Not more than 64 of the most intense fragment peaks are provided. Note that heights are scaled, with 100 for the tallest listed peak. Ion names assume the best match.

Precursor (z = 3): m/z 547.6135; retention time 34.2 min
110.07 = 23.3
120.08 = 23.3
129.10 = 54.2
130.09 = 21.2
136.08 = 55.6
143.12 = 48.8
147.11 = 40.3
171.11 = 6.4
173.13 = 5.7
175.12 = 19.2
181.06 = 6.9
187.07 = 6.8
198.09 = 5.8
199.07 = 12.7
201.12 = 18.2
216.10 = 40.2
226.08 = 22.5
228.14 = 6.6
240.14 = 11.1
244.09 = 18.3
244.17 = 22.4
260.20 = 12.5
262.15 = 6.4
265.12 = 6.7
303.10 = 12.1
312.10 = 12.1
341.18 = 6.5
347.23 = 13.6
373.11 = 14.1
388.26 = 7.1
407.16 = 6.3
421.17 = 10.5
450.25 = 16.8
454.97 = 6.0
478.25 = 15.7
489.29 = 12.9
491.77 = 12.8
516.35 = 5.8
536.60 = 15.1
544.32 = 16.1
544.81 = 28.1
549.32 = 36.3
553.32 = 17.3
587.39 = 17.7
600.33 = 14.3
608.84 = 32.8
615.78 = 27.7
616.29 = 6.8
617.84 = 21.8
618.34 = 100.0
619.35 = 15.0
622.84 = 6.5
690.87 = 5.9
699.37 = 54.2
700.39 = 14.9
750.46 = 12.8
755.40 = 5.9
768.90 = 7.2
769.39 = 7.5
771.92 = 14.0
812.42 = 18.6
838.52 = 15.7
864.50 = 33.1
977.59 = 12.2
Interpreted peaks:
y1-H2O	129.10
y1-NH3	130.09
imm. Y	136.08
y1	147.11
a2	216.10
b2-H2O	226.08
b2	244.09
y2	260.20
y3	388.26
b3	407.16
internal-YEQ	421.17
y8++	489.29
y4	516.35
y9-NH3++	544.81
y9++	553.32
y5	587.39
y10-H2O++	608.84
y10++	617.84
y11-NH3++	690.87
y11++	699.37
y6	750.46
y7	864.50
y8	977.59
Match: NEYEQLNYAKQLK 0.99
Modifications: none | Chemical formula: C73H113N19O24 | Mass error: -1.2 ppm | Organism: Homo sapiens | Observed mass: 1639.819 Da

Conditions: Sampled organism(s): Homo sapiens. Cleaved with trypsin. The data were collected using HCD fragmentation.